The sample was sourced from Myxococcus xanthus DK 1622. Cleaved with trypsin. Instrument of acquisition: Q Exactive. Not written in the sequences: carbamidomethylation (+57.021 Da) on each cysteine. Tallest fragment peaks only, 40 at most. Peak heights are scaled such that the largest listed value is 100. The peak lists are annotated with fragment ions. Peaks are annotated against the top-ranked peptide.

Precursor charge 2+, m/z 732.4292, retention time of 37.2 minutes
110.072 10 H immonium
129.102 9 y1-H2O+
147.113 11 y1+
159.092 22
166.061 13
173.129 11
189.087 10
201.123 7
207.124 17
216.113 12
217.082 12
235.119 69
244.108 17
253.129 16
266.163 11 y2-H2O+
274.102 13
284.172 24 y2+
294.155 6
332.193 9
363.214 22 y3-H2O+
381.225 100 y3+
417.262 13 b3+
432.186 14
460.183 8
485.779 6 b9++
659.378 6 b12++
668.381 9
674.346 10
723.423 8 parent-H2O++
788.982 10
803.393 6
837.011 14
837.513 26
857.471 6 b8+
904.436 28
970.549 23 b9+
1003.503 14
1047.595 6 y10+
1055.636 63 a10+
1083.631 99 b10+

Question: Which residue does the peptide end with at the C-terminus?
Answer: Lysine [K].

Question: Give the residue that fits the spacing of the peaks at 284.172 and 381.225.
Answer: Subtraction gives 97.053, which matches the residue mass of proline (P) (97.053).

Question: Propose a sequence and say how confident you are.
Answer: FLRPGQGTLIPHK
Confidence in the match: 99%
Other possibilities: none
Likely interfering peptide: SEGWVTEGAVDNAK (2+, m/z 731.84): b2+ 217.082, b3+ 274.102, y3+ 332.193, b4+ 460.183, y7+ 674.346, y8+ 803.393, y9+ 904.436, y10+ 1003.503